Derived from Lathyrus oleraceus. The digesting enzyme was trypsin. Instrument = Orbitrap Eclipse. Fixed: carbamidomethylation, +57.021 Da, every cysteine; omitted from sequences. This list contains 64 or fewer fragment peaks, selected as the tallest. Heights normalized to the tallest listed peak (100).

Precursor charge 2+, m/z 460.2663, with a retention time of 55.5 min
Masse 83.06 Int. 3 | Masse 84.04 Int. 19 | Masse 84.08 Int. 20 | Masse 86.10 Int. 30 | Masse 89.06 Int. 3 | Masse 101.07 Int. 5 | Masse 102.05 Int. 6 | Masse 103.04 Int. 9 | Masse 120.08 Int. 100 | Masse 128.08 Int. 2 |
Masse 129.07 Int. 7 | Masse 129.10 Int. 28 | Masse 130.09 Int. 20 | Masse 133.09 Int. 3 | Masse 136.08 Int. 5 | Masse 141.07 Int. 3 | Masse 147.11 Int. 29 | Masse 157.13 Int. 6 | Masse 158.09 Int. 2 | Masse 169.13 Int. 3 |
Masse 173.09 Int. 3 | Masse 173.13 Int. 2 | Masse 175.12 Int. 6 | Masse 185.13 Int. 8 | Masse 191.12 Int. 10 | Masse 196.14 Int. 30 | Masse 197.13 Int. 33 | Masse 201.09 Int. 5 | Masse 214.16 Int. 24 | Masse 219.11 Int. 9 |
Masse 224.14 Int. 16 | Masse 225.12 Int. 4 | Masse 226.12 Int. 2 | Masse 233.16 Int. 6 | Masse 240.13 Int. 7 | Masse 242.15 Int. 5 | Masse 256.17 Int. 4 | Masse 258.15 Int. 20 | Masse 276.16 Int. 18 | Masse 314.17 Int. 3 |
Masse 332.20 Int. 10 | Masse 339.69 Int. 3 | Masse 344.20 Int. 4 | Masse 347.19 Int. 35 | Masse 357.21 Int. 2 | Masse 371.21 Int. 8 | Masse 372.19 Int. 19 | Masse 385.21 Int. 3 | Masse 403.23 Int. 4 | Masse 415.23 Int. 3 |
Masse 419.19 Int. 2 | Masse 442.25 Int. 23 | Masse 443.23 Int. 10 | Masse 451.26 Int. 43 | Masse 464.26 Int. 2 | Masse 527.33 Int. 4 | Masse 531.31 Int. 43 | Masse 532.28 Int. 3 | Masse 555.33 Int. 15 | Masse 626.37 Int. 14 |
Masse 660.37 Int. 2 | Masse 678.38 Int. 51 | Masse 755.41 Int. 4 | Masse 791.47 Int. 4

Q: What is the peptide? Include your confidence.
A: {"QLFALAEK": "almost certain"}

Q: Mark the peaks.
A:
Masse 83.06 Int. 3 unknown | Masse 84.04 Int. 19 imm. E-H2O | Masse 84.08 Int. 20 imm. K-NH3 | Masse 86.10 Int. 30 imm. L/I | Masse 89.06 Int. 3 unknown | Masse 101.07 Int. 5 a1 | Masse 102.05 Int. 6 imm. E | Masse 103.04 Int. 9 unknown | Masse 120.08 Int. 100 imm. F | Masse 128.08 Int. 2 unknown |
Masse 129.07 Int. 7 unknown | Masse 129.10 Int. 28 y1-H2O | Masse 130.09 Int. 20 y1-NH3 | Masse 133.09 Int. 3 unknown | Masse 136.08 Int. 5 unknown | Masse 141.07 Int. 3 unknown | Masse 147.11 Int. 29 y1 | Masse 157.13 Int. 6 int. AL-CO | Masse 158.09 Int. 2 unknown | Masse 169.13 Int. 3 unknown |
Masse 173.09 Int. 3 int. AE-CO | Masse 173.13 Int. 2 unknown | Masse 175.12 Int. 6 unknown | Masse 185.13 Int. 8 int. AL | Masse 191.12 Int. 10 int. FA-CO | Masse 196.14 Int. 30 unknown | Masse 197.13 Int. 33 unknown | Masse 201.09 Int. 5 int. AE | Masse 214.16 Int. 24 a2 | Masse 219.11 Int. 9 int. FA |
Masse 224.14 Int. 16 b2-H2O | Masse 225.12 Int. 4 b2-NH3 | Masse 226.12 Int. 2 unknown | Masse 233.16 Int. 6 unknown | Masse 240.13 Int. 7 unknown | Masse 242.15 Int. 5 b2 | Masse 256.17 Int. 4 int. ALA | Masse 258.15 Int. 20 y2-H2O | Masse 276.16 Int. 18 y2 | Masse 314.17 Int. 3 int. LAE |
Masse 332.20 Int. 10 int. LFA | Masse 339.69 Int. 3 y6++ | Masse 344.20 Int. 4 unknown | Masse 347.19 Int. 35 y3 | Masse 357.21 Int. 2 unknown | Masse 371.21 Int. 8 b3-H2O | Masse 372.19 Int. 19 b3-NH3 | Masse 385.21 Int. 3 int. ALAE | Masse 403.23 Int. 4 int. FALA | Masse 415.23 Int. 3 unknown |
Masse 419.19 Int. 2 unknown | Masse 442.25 Int. 23 b4-H2O | Masse 443.23 Int. 10 b4-NH3 | Masse 451.26 Int. 43 prec-H2O++ | Masse 464.26 Int. 2 unknown | Masse 527.33 Int. 4 unknown | Masse 531.31 Int. 43 y5 | Masse 532.28 Int. 3 unknown | Masse 555.33 Int. 15 b5-H2O | Masse 626.37 Int. 14 b6-H2O |
Masse 660.37 Int. 2 y6-H2O | Masse 678.38 Int. 51 y6 | Masse 755.41 Int. 4 b7-H2O | Masse 791.47 Int. 4 y7

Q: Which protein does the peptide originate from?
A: histidine--tRNA ligase (KIW84_031595, A0A9D4XR13, Pisum sativum), residues 347 to 354.